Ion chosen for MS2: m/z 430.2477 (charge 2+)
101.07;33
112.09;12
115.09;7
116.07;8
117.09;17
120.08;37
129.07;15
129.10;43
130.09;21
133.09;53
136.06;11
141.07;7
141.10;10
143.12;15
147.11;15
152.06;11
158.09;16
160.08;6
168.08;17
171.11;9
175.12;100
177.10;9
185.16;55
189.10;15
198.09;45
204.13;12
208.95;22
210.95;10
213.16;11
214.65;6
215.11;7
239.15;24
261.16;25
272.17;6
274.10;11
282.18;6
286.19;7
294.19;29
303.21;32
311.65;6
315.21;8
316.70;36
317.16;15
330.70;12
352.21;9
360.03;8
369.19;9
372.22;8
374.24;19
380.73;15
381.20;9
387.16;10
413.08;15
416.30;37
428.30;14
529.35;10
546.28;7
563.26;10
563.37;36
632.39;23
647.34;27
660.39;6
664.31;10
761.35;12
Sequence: VLTGDLGGK [0.99]
Molecular formula: C37H66N10O13
Calculated monoisotopic mass: 858.4811 Da
Precursor mass error: -0.3 ppm
Share of listed intensity explained: 20%
Cleavages seen: 5 of 8
From protein: Isocitrate dehydrogenase [NAD] subunit 2, mitochondrial (tca-4, Q7S9K8)
Residues: 357-365
Protein's organism: Neurospora crassa
Annotation: 129.10: y1-18 | 130.09: y1-17 | 147.11: y1 | 185.16: a2 | 204.13: y2 | 213.16: b2 | 261.16: y3 | 374.24: y4 | 647.34: y7

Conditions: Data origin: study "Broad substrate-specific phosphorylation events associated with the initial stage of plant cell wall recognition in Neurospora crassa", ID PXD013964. The analysed material came from Neurospora crassa. Conditions of this sample: strain: FGSC 2489; genotype: wild type; medium: Vogel's salts, pre-grown on 2% sucrose; treatment: glucomannodextrins; dose: 2 mM; time: 2 minute; extract: IMAC phosphopeptide enrichment. The digestion used trypsin. Source instrument: Q Exactive.